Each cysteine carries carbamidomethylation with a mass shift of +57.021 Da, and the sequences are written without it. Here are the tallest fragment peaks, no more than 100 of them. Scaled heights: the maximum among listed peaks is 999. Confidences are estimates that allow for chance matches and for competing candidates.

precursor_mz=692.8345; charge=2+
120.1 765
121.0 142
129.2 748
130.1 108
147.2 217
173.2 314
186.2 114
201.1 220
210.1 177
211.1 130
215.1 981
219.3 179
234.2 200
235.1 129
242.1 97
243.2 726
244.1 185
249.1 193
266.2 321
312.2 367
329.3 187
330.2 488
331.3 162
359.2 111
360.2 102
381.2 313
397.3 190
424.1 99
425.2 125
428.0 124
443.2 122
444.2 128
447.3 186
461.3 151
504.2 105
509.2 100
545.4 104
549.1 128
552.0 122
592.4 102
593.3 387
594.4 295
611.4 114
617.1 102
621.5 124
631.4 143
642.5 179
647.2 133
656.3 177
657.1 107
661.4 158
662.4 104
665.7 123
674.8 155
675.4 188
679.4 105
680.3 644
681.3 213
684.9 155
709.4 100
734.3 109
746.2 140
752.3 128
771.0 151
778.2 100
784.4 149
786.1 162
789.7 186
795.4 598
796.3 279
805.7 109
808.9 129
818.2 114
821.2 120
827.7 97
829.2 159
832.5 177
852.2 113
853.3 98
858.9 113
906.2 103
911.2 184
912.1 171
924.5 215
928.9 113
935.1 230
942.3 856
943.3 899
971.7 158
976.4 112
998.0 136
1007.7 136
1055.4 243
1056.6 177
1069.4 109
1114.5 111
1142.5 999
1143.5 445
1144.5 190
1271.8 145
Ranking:
#1 LQ[+0.9840]SLFDSPDFSK, 99%
Mods: deamidation on Q2
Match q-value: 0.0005
Observed mass: 1383.654 Da
Order not shown by the fragments: L1-Q2, P8-D9
Annotated peaks: 147.2: y1 | 234.2: y2 | 381.2: y3 | 593.3: y5 | 680.3: y6 | 795.4: y7 | 942.3: y8 | 1055.4: y9 | 1142.5: y10 | 243.2: b2 | 330.2: b3 | 443.2: b4 | 129.2: y1-H2O | 312.2: b3-H2O | 425.2: b4-H2O | 215.1: a2 | 120.1: immonium F | 681.3: y6 M+1 | 796.3: y7 M+1 | 1056.6: y9 M+1 | 1143.5: y10 M+1

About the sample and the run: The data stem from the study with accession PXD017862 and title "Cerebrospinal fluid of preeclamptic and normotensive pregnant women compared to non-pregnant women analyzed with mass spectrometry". Derived from Homo sapiens. Sample conditions: material: cerebrospinal fluid. Cleavage enzyme: trypsin. Acquisition: HCD on Orbitrap Fusion Lumos. The fragment scans are low resolution (about ±0.5 m/z).